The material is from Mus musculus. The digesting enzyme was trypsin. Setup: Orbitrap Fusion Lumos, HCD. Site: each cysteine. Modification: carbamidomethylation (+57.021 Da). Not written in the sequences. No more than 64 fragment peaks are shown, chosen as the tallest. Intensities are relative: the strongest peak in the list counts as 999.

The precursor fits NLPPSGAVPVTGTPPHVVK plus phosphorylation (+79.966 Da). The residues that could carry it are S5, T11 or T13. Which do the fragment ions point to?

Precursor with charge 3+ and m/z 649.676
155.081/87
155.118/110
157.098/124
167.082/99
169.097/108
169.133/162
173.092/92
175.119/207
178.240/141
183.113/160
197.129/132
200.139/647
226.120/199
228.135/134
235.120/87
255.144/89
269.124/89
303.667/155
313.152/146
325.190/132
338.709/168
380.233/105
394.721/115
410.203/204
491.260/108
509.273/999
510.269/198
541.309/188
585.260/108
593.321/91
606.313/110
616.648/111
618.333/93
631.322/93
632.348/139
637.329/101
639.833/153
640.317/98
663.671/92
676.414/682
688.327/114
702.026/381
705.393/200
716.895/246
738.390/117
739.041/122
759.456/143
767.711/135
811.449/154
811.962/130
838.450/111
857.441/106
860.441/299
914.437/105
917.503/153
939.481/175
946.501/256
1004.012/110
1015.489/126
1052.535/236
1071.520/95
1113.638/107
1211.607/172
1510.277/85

y7 at 857.441 and y8 at 914.437 will fit T13 but will not fit T11. The signal assigned to b5 at 509.273, y9 at 1015.489 and y11 at 1211.607 is compatible with T13 and not with S5. The location is T13: NLPPSGAVPVTGT(ph)PPHVVK.

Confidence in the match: 0.98
Assigned peaks: 509.273 [b5], 676.414 [y6], 200.139 [a2], 860.441 [y17^2+], 410.203 [internal PPSGA], 1211.607 [y11], 338.709 [y6^2+], 169.133 [internal VP-CO], 811.449 [y17-H3PO4^2+], 917.503 [y9-H3PO4], 313.152 [internal PSGA], 759.456 [y7-H3PO4], 228.135 [b2], 197.129 [internal VP], 325.190 [b3], 1015.489 [y9], 606.313 [y11^2+], 491.260 [b5-H2O], 1113.638 [y11-H3PO4], 857.441 [y7], 380.233 [y7-H3PO4^2+], 914.437 [y8], 637.329 [b7], 235.120 [internal PH]